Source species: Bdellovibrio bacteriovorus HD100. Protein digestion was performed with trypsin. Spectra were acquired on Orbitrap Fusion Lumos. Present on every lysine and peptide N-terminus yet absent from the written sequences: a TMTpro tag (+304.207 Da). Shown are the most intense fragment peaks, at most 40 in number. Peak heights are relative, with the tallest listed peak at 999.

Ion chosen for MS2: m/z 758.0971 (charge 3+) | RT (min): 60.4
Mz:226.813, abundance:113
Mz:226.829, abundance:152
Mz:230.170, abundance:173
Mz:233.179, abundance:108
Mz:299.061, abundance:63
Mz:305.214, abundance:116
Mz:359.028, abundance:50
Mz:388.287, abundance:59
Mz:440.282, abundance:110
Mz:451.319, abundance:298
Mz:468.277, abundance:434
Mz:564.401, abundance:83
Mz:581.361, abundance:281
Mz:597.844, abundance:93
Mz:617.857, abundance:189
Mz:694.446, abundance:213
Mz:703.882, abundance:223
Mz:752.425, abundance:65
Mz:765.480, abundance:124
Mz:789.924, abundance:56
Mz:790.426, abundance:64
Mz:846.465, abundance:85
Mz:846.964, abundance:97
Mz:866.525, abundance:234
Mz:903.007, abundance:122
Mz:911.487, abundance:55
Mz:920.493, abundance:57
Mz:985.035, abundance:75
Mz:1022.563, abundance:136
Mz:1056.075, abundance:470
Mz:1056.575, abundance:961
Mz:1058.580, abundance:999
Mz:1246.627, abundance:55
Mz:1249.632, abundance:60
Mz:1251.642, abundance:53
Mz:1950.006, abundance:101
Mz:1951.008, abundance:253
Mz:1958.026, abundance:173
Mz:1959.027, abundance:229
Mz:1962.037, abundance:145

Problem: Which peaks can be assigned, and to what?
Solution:
y1 +K: 451.319
y2 +L: 564.401
y5 +SNT: 866.525
y8²⁺ +RPD: 617.857
y12²⁺: 789.924
y13²⁺ +I: 846.465
y14²⁺ +I: 903.007
b1 +Y: 468.277
b2 +I: 581.361
b3 +I: 694.446
b4 +A: 765.480
b8²⁺: 597.844
b10²⁺ +PD: 703.882
b14²⁺: 911.487
a1: 440.282
parent-NH3³⁺: 752.425
whole tag: 305.214
y12²⁺ isotope: 790.426
y13²⁺ isotope: 846.964

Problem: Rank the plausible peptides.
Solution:
1. YIIAGTDRPDSNTLK (99%)

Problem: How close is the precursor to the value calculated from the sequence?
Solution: Theoretical m/z 758.0979; mass error -1.1 ppm.

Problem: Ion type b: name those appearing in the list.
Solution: b1, b2, b3, b4, b8, b10 and b14.

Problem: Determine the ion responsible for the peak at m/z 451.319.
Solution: m/z: 451.319 | Ion: y1 | Description: the last residue (K), charge 1+